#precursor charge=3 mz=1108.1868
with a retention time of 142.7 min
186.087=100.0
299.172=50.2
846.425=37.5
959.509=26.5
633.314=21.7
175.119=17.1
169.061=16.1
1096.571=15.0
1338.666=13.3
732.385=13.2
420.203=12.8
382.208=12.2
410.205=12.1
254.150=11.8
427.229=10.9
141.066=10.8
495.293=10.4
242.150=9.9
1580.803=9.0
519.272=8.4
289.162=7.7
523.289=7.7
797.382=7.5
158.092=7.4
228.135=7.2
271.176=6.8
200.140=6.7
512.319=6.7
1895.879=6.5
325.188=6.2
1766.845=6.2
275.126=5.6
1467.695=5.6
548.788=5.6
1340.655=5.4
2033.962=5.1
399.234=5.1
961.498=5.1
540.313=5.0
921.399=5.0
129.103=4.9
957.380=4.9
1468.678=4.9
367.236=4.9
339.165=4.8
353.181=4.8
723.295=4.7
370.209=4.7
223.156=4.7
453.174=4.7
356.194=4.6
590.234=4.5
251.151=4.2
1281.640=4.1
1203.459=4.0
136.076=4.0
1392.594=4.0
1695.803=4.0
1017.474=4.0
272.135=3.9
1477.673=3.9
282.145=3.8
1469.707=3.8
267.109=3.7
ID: ANLAGLMDGYFHHEADIEGGQHLNVNVMNR (high, 99%)
Mods: none
Monoisotopic mass: 3321.5408 Da
Bonds covered: 21 of 29
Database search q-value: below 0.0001
Source protein: Formate acetyltransferase (pflB, B4EV98)
Protein positions: 684-713
Precursor neutral mass: 3321.539 Da
Stretches of unproven order: A1-N2, M7-H13, G20-Q21
Annotation: 136.076: imm(Y); 158.092: a2; 169.061: b2-NH3; 175.119: y1; 186.087: b2; 200.140: NL-CO internal; 223.156: HL-CO internal; 228.135: NL internal; 242.150: LAG internal; 251.151: HL internal; 267.109: HE internal; 271.176: a3; 272.135: y2-NH3; 275.126: HH internal; 282.145: b3-NH3; 289.162: y2; 299.172: b3; 353.181: b4-NH3; 356.194: NLAG internal; 370.209: b4; 399.234: a5; 410.205: b5-NH3; 420.203: y3; 427.229: b5; 453.174: HEAD internal; 512.319: a6; 519.272: y4; 523.289: b6-NH3; 540.313: b6; 548.788: y9(2+); 633.314: y5; 732.385: y6; 846.425: y7; 959.509: y8; 1096.571: y9; 1281.640: y11; 1338.666: y12; 1467.695: y13; 1468.678: y26-NH3(2+); 1580.803: y14; 1695.803: y15; 1766.845: y16; 1895.879: y17

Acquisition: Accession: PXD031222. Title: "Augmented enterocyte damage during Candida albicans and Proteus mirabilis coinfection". The study's record names Candida albicans and Proteus mirabilis HI4320. Sample details: strain: HI4320; medium: KBM cell culture medium; treatment: none (unconditioned medium); time: 5 h. The protease used was trypsin. The mass spectrometer used for acquisition was Q Exactive HF.